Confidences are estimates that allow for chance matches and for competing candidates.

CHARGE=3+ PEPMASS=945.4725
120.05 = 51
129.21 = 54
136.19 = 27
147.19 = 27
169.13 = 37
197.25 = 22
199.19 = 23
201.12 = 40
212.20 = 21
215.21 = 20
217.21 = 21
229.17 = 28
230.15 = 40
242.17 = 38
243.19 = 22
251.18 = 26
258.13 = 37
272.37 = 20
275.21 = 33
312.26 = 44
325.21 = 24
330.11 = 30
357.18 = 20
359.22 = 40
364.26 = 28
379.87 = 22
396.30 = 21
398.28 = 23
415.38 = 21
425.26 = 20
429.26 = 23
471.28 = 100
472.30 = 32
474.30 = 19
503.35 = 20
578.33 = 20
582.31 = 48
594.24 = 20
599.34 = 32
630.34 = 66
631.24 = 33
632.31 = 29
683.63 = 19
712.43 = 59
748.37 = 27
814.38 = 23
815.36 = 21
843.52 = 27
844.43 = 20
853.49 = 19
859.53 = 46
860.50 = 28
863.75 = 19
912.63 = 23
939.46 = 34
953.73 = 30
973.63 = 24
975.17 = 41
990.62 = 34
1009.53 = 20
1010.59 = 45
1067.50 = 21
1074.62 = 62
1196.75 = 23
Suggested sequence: ESLLDEAQGADC(+57.02)LMVKPAGAYLDVLR (prob. 0.90)
PTMs: carbamidomethylation on C12
Monoisotopic mass: 2833.3990 Da
Error: -1.2 ppm
Intensity explained: 16%
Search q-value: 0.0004
Stretches of unproven order: E1-S2, D5-A7, G9-D11, C12-K16, P17-R26
Matched peaks:
136.19  immonium Y
199.19  b2-H2O
217.21  b2
330.11  b3
379.87  b7 2+
425.26  b4-H2O or y7 2+
853.49  y15 2+
939.46  parent-H2O 3+
975.17  y18 2+
1074.62  y10
1196.75  y22 2+

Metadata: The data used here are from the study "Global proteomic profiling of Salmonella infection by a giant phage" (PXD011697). The sample was sourced from Salmonella phage SPN3US. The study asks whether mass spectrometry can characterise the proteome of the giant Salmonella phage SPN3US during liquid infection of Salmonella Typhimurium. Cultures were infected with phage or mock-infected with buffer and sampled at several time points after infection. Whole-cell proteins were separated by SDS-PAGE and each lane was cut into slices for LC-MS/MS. Proteins were subjected to digestion with trypsin. Note that the instrument was Orbitrap Fusion Lumos. Low-resolution MS/MS; allow 0.5 m/z on fragment masses.